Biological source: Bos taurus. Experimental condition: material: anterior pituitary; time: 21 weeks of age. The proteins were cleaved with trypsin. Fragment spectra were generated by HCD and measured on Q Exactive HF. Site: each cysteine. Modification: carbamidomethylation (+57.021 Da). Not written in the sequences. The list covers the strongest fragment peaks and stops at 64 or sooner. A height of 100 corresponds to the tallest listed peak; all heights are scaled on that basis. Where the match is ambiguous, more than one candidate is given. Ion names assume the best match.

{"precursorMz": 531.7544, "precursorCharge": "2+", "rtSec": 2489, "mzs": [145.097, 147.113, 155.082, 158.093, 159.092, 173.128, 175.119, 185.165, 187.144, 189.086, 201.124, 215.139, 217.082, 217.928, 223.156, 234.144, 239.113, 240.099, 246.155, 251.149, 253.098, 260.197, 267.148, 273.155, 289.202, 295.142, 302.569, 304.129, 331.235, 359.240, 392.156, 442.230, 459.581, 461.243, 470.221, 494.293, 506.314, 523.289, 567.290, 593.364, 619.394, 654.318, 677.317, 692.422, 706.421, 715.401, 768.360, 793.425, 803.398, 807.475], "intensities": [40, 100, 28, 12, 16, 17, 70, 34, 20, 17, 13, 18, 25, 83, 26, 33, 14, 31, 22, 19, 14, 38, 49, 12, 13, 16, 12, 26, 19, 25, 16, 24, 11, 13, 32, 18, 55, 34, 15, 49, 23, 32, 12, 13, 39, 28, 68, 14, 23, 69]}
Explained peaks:
158.093: y1-NH3
175.119: y1
246.155: y2
267.148: a2
295.142: b2
392.156: b3-NH3
567.290: y5
654.318: y6
768.360: y7
Peptide call: FFNSSSFAR (secure)
Modified residues: none
Chemical formula: C49H67N13O14
Error: +1.1 ppm
Explained intensity: 21%
Cleavages seen: 5 of 8
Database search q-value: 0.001
Species: Bos taurus